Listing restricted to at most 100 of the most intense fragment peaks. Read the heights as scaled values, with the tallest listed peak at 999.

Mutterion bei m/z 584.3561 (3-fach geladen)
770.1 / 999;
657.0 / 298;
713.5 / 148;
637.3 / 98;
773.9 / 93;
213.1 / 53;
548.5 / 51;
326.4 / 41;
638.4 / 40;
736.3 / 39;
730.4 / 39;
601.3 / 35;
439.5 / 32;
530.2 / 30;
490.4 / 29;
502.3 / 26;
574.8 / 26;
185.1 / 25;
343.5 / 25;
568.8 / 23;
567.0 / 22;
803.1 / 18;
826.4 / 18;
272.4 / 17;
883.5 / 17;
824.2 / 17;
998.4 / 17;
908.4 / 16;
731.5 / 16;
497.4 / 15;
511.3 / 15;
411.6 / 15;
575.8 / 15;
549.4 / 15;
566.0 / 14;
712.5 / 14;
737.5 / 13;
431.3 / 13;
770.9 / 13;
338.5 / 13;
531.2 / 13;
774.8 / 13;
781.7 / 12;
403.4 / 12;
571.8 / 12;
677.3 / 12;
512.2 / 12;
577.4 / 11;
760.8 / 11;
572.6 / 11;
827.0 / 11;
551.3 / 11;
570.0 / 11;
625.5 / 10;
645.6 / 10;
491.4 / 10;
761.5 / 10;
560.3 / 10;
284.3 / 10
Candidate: VILLPDKELEVEILK (very high)
Modified residues: none
Precursor mass error: -1.6 ppm
Matched intensity: 63%
Bond coverage: 5 of 14
Observed mass: 1750.046 Da
Residues the ladder does not order: V1-I2, P5-L9, E12-K15
Labelled peaks: a2 = 185.1 | b2 = 213.1 | b4 = 439.5 | y4 = 502.3 | b10-H2O++ = 567.0 | y5 = 601.3 | y11++ = 657.0 | y12++ or y6-NH3 = 713.5 | y6 = 730.4 | y6 isotope = 731.5 | y13++ = 770.1

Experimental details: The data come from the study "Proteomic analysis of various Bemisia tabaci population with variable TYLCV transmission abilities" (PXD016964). The sample was obtained from Bemisia tabaci. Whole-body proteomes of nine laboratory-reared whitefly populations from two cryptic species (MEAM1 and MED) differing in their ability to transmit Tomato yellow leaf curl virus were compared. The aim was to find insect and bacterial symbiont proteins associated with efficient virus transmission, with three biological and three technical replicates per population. Recorded for this sample: material: whole adult insects; medium: cotton seedlings. Digestion was done with trypsin. The experiment used LTQ Orbitrap Velos as its mass spectrometer. Expect fragment mass errors of up to 0.5 m/z.